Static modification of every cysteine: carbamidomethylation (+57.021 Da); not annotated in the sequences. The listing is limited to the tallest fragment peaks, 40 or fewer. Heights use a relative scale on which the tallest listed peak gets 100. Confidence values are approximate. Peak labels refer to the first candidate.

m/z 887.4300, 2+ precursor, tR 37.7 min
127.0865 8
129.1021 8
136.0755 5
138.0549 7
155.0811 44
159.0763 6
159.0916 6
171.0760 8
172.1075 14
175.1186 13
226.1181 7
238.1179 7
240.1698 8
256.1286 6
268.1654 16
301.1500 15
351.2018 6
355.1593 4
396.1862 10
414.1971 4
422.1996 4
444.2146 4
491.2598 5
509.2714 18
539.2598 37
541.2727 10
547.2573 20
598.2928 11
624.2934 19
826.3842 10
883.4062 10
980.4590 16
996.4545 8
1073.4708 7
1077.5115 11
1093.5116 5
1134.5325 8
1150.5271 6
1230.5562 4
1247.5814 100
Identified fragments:
175.1186: y1 +R
444.2146: y4 +PGD
541.2727: y5 +P
598.2928: y6 +G
996.4545: y10
1093.5116: y11 +P
547.2573: y11^2
1150.5271: y12 +G
1247.5814: y13 +P
624.2934: y13^2
159.0763: b2 +TG
414.1971: b5 +TPG
1230.5562: y13-17
396.1862: b5-18
509.2714: b6-18
127.0865: internal PG-28
155.0811: internal PG
238.1179: internal GTP-18
256.1286: internal GTP
268.1654: internal PGL
Match: TGTPGLPGPPGPM[+15.9949]GPPGDR (confidence 0.90)
Modified residues: oxidation on M13
Calculated mass: 1772.8516 Da
Mass error: -3.4 ppm
Explained intensity: 62%
Backbone bonds with an ion: 10 of 18
Species: Homo sapiens
Precursor neutral mass: 1772.845 Da
Order not fixed by the main ion series: T1-G2, T3-G5, P10-M13, P16-D18

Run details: The specimen is from Homo sapiens. Experimental condition: strain: normal human dermal fibroblasts (primary); material: cell culture supernatant (secreted proteins); treatment: untreated control; method: label-free DDA, Q Exactive. Proteolysis was carried out with trypsin. Precursors were fragmented using HCD.